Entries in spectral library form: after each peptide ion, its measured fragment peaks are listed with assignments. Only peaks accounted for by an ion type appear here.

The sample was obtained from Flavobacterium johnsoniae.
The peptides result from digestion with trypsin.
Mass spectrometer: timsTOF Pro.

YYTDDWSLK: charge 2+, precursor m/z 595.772
299.139 44 a2
518.189 12 int TDDW
648.339 12 y5
763.365 23 y6
864.407 100 y7
1027.469 16 y8
How sure: 99%

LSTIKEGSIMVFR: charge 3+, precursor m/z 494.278
421.257 57 y3
533.793 45 y9²⁺
534.290 63 y4-H2O
552.291 100 y4
590.330 21 y10²⁺
640.853 34 y11²⁺
665.376 33 y5
684.380 79 y12²⁺
809.443 46 y7
938.482 76 y8
How sure: 99%

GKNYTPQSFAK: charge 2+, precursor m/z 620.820
452.249 28 y4
463.228 20 b4
546.268 10 b5-H2O
611.817 7 precursor-H2O²⁺
677.362 79 y6
778.413 17 y7
941.484 13 y8
1055.514 16 y9
1240.632 100 precursor
How sure: 99%